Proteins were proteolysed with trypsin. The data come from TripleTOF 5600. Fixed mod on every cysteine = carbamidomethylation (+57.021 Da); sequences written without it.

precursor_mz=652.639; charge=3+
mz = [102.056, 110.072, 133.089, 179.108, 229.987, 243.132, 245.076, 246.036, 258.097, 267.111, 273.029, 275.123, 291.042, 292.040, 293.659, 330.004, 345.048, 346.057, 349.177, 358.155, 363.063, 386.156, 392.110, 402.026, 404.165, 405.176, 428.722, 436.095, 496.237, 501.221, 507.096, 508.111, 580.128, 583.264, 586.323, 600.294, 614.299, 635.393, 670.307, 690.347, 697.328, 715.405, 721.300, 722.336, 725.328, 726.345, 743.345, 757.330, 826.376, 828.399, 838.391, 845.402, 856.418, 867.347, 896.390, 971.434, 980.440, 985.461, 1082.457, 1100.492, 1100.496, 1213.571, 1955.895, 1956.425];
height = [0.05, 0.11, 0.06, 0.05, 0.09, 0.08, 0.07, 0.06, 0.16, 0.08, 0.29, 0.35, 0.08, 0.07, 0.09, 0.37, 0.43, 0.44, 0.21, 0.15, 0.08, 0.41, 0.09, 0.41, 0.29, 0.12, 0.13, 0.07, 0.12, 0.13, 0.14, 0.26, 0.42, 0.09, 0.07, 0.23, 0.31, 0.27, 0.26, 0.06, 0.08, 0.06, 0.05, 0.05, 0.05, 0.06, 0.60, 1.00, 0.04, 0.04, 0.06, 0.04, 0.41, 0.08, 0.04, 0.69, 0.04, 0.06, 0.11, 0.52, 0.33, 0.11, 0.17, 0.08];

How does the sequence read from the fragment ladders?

Converting the precursor at m/z 652.639 (3+) to neutral mass gives 1954.895 Da.

y series, read from the C-terminus, starting from water plus a proton (19.018):
y? 349.177: +330.159 = a gap, left open
y? 496.237: +147.060 = F
y? 583.264: +87.027 = S
y? 670.307: +87.043 = S
y? 757.330: +87.023 = S
y? 971.434: +214.104 = a gap that may be D + V (this step gives no order)
y? 1100.492: +129.058 = E
y? 1213.571: +113.079 = L/I
Intact peptide (MH+) less the final y ion: 742.33 = a gap, left open

b series read N-terminus first; origin at a proton (1.007):
b2 275.123: +274.116 = tentatively H + H
b3 404.165: +129.042 = E
b4 501.221: +97.056 = P
b5 614.299: +113.078 = L/I
b6 743.345: +129.046 = E
b7 856.418: +113.073 = L/I
b8 985.461: +129.043 = E
b9 1100.496: +115.035 = D

Joining the ladders at b 1100.496 and y 757.330: 99.08 = V

Putting the steps together: {274.116}EPLELEDVSSSF{330.159}. This is not a full sequence. I and L are not distinguished.

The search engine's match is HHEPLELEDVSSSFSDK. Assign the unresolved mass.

Gap 274.116 -> HH (274.118)
Gap 330.159 -> SDK (330.154)
Whole peptide: calculated 1954.891 Da, measured 1954.895.

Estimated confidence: secure, 99%
Peak annotations:
757.330 y7
971.434 y9
743.345 b6
1100.492 y10
856.418 b7
386.156 b3-H2O
275.123 b2
1100.496 b9
614.299 b5
404.165 b3
670.307 y6
600.294 b10++
349.177 y3
1955.895 prec
428.722 b7++
501.221 b4
496.237 y4
1082.457 y10-H2O
110.072 imm H
1213.571 y11
583.264 y5
243.132 internal LE
245.076 internal ED
838.391 y8-H2O
985.461 b8
725.328 b6-H2O
102.056 imm E
896.390 b16-H2O++